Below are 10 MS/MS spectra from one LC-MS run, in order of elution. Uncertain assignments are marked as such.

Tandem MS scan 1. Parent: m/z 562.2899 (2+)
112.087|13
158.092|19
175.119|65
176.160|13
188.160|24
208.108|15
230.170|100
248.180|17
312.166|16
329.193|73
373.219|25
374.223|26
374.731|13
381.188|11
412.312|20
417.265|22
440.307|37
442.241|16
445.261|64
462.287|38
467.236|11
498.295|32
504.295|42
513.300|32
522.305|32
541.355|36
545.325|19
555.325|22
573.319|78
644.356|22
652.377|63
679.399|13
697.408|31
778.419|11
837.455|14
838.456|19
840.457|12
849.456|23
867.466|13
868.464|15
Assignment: [TMT6plex]-PLTSS[Phospho]PGR (0.90); or [TMT6plex]-PLTS[Phospho]SPGR (0.10)
Intensity explained: 38%
Order not shown by the fragments: P1-L2, S4-S5, P6-G7
Peak annotations (first sequence):
112.09,R-NH3 immonium
158.09,y1-NH3+
175.12,y1+
230.17,tag ion
312.17,y3-NH3+
329.19,y3+
412.31,a2+
440.31,b2+
513.30,prec-H3PO4++
541.36,b3+
697.41,b5-H3PO4+

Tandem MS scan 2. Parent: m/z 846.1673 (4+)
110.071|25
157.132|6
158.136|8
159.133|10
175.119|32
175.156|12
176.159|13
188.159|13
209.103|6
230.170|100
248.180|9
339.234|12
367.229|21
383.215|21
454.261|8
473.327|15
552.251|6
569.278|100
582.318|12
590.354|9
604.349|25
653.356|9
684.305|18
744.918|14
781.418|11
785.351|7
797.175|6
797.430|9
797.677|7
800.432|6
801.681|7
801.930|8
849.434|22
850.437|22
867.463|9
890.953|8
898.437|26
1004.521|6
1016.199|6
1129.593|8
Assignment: [TMT6plex]-HSQAQSK[TMT6plex]PT[Phospho]T[Phospho]PEK[TMT6plex]TDLTN[Deamidated]GEHAR (0.90)
Intensity explained: 74%
Order not shown by the fragments: S6-T10, P11-D15, G19-E20, H21-A22
Peak annotations:
110.07,H immonium
175.12,y1+
209.10,HA internal
230.17,tag ion
339.23,a1+
367.23,b1+
383.22,y3+
454.26,b2+
552.25,y5-NH3+
569.28,y5+
582.32,b3+
604.35,b7-H2O++
653.36,b4+
684.31,y6+
781.42,b5+
785.35,y7+
800.43,PEK[TMT6plex]TD internal
849.43,y13++
850.44,b6-H2O+
890.95,y14-H3PO4++
898.44,y8+

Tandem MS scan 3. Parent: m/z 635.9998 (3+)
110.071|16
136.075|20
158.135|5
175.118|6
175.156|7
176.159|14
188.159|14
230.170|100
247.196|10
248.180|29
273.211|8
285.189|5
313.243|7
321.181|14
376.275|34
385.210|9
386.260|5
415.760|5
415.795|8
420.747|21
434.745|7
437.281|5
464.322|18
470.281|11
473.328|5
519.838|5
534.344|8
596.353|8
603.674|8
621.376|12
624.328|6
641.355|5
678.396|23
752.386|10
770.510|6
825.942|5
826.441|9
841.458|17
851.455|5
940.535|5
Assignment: [TMT6plex]-AS[Phospho]RDQVVYGSGTK[TMT6plex] (0.99)
Intensity explained: 51%
Order not shown by the fragments: A1-V6, G11-T12
Peak annotations:
136.08,Y immonium
230.17,tag ion
273.21,a1+
321.18,b4-H3PO4++
376.28,y1+
385.21,b5-H3PO4++
434.75,b6-H3PO4++
534.34,y3+
621.38,y4+
641.36,b4-H3PO4+
678.40,y5+
841.46,y6+
940.54,y7+

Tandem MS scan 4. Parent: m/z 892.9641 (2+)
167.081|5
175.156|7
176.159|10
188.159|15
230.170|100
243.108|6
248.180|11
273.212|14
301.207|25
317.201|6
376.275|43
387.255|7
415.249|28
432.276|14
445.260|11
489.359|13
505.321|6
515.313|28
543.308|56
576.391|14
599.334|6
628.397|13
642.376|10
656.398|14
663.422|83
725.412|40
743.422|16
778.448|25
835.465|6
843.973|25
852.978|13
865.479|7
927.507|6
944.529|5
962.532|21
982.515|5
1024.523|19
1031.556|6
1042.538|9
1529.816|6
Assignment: [TMT6plex]-ANQISPSN[Deamidated]S[Phospho]SLK[TMT6plex] (0.90)
Intensity explained: 64%
Order not shown by the fragments: P6-S7
Peak annotations:
230.17,tag ion
243.11,NQ internal
273.21,a1+
301.21,b1+
376.28,y1+
387.26,a2+
415.25,b2+
489.36,y2+
515.31,a3+
543.31,b3+
576.39,y3+
628.40,a4+
656.40,b4+
725.41,b5-H2O+
743.42,b5+
843.97,prec-H3PO4++
927.51,b7+
944.53,y7-H3PO4+
1024.52,b8-H2O+
1031.56,y8-H3PO4+
1042.54,b8+

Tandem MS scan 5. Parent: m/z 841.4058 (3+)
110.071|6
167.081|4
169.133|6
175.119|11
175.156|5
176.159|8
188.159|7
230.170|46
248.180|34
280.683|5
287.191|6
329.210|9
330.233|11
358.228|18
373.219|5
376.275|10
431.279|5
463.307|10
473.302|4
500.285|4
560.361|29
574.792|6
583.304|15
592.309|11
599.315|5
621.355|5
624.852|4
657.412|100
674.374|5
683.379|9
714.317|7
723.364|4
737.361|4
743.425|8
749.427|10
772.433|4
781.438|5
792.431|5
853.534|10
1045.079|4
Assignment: [TMT6plex]-SRS[Phospho]QS[Phospho]RSNS[Phospho]PLPVPPSK[TMT6plex] (0.25); or [TMT6plex]-SRS[Phospho]QSRS[Phospho]NS[Phospho]PLPVPPSK[TMT6plex] (0.20); or [TMT6plex]-SRSQS[Phospho]RS[Phospho]NS[Phospho]PLPVPPSK[TMT6plex] (0.20); or [TMT6plex]-SRS[Phospho]QS[Phospho]RS[Phospho]NSPLPVPPSK[TMT6plex] (0.05)
Peak annotations (first sequence):
230.17,tag ion
280.68,y3++
329.21,y4++
376.28,y1+
463.31,y2+
473.30,b2+
560.36,y3+
657.41,y4+
853.53,y6+

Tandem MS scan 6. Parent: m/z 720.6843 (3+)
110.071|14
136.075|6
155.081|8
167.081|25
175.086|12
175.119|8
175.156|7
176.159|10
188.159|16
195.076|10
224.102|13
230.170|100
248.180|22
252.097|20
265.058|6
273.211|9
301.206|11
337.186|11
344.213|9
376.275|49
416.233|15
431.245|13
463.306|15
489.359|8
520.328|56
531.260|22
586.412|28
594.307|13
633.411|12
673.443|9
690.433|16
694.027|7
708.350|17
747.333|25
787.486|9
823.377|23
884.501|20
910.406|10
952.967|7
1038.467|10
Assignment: [TMT6plex]-NSYNN[Deamidated]S[Phospho]QAPSPGLGSK[TMT6plex] (0.85)
Intensity explained: 48%
Order not shown by the fragments: S6-S10
Peak annotations:
136.08,Y immonium
230.17,tag ion
344.21,b1+
376.28,y1+
431.25,b2+
463.31,y2+
520.33,y3+
594.31,b3+
633.41,y4+
690.43,y5+
708.35,b4+
787.49,y6+
823.38,b5+

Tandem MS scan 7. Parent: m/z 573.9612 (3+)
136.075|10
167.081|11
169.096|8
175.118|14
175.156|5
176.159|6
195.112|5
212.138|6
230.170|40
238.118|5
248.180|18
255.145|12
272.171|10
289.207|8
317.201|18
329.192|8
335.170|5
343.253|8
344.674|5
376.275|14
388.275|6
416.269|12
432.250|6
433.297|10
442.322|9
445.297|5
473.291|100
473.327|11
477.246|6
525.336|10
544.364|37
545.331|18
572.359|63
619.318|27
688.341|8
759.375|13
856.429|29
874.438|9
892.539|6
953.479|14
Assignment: [TMT6plex]-SVGVPPPAS[Phospho]PSYPR (0.98)
Intensity explained: 73%
Order not shown by the fragments: P5-S9, P10-Y12
Peak annotations:
136.08,Y immonium
169.10,PA internal
175.12,y1+
195.11,PP internal
230.17,tag ion
255.15,y2-NH3+
272.17,y2+
289.21,a1+
317.20,b1+
344.67,y6-H3PO4++
388.28,a2+
416.27,b2+
445.30,a3+
473.29,b3+
477.25,y9-H3PO4++
544.36,a4+
572.36,b4+
619.32,y5+
688.34,y6-H3PO4+
759.38,y7-H3PO4+
856.43,y8-H3PO4+
953.48,y9-H3PO4+

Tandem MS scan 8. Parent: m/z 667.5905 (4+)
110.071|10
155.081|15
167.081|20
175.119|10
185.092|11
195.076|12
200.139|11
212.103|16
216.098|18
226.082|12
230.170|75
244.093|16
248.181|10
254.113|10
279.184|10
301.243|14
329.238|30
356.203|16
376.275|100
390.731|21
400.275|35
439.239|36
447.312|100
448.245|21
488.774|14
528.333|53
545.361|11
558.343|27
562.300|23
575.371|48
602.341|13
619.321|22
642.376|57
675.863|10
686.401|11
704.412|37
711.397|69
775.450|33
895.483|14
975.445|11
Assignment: [TMT6plex]-VAQNS[Phospho]PSVENIQTSQAEQAK[TMT6plex] (0.99)
Intensity explained: 73%
Order not shown by the fragments: S5-Q15
Peak annotations:
167.08,PS-H2O internal
185.09,PS internal
216.10,SQ internal
226.08,EN-H2O internal
230.17,tag ion
244.09,EN internal
301.24,a1+
329.24,b1+
376.28,y1+
400.28,b2+
447.31,y2+
528.33,b3+
558.34,y3-NH3+
575.37,y3+
642.38,b4+
686.40,y4-H2O+
704.41,y4+
711.40,b5-H3PO4+
775.45,y5+
895.48,b7-H3PO4+
975.45,b7-H2O+

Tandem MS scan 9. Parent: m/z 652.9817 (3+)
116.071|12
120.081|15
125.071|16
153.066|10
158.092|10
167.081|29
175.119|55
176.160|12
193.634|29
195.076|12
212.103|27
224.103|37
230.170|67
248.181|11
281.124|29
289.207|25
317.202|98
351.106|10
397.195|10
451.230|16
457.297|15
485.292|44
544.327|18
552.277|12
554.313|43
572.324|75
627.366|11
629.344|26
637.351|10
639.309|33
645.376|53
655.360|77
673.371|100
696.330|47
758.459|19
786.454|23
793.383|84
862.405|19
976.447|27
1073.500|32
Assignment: [TMT6plex]-SPASTLPNS[Phospho]PGSTFER (0.99)
Intensity explained: 80%
Order not shown by the fragments: P2-A3, P7-S9, F14-E15
Peak annotations:
120.08,F immonium
158.09,y1-NH3+
175.12,y1+
212.10,PN internal
230.17,tag ion
289.21,a1+
317.20,b1+
397.20,y7++
451.23,y3+
457.30,a3+
485.29,b3+
544.33,a4+
552.28,y4+
554.31,b4-H2O+
572.32,b4+
639.31,y5+
645.38,a5+
655.36,b5-H2O+
673.37,b5+
696.33,y6+
758.46,a6+
786.45,b6+
793.38,y7+
862.41,y8-H3PO4+
976.45,y9-H3PO4+
1073.50,y10-H3PO4+

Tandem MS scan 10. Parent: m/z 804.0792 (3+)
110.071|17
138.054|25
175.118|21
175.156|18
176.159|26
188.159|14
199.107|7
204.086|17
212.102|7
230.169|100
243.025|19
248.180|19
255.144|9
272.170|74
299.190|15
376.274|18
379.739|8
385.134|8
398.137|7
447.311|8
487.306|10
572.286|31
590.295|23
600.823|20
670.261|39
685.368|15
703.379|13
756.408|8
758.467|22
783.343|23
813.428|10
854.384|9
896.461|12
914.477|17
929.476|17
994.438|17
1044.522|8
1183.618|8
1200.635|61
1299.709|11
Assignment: [TMT6plex]-S[Phospho]TGDIAGTVVPETNK[TMT6plex]EPR at M+1 (0.75); or [TMT6plex]-ST[Phospho]GDIAGTVVPETNK[TMT6plex]EPR at M+1 (0.10)
Peak annotations (first sequence):
175.12,y1+
230.17,tag ion
255.14,y2-NH3+
272.17,y2+
379.74,y4++
572.29,b4-H3PO4+
670.26,b4+
685.37,b5-H3PO4+
756.41,b6-H3PO4+
758.47,y4+
783.34,b5+
813.43,b7-H3PO4+
854.38,b6+
914.48,b8-H3PO4+
994.44,b8-H2O+

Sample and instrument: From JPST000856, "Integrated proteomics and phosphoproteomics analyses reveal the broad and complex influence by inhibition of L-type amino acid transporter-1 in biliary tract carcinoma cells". Biological source: Homo sapiens. Sample details: strain: KKU-213; material: biliary tract cancer cells; extract: IMAC phosphopeptide enrichment. The protein sample was treated with trypsin for digestion. Data acquired on Q Exactive.